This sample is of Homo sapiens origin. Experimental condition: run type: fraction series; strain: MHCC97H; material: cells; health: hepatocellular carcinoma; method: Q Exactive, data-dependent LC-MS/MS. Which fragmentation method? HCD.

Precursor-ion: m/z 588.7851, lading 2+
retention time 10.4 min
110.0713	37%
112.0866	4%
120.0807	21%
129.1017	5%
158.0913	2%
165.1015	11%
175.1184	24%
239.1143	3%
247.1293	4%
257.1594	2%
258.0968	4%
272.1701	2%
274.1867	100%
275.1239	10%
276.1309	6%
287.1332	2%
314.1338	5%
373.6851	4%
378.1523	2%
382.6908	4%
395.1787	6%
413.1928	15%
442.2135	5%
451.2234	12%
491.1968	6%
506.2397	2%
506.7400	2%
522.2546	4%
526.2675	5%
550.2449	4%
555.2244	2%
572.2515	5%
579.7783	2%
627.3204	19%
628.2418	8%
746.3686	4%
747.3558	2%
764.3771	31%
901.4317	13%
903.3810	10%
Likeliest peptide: FQHHTHDVR (99%)
PTMs: none | Error: -2.4 ppm | Cleavages seen: 6 of 8 | Species: Homo sapiens | Measured neutral mass: 1175.556 Da
Ions assigned: 175.12 y1; 274.19 y2; 526.27 y4; 627.32 y5; 764.38 y6; 382.69 y6^2; 901.43 y7; 451.22 y7^2; 276.13 b2; 413.19 b3; 550.24 b4; 903.38 b7; 158.09 y1-NH3; 257.16 y2-NH3; 746.37 y6-H2O; 747.36 y6-NH3; 373.69 y6-H2O^2; 442.21 y7-H2O^2; 506.24 y8-H2O^2; 506.74 y8-NH3^2; 395.18 b3-H2O; 522.25 a4; 579.78 precursor-H2O^2; 239.11 int HT; 247.13 int HH-CO; 275.12 int HH; 491.20 int HTHD; 110.07 immonium H; 112.09 immonium R-NH3; 120.08 immonium F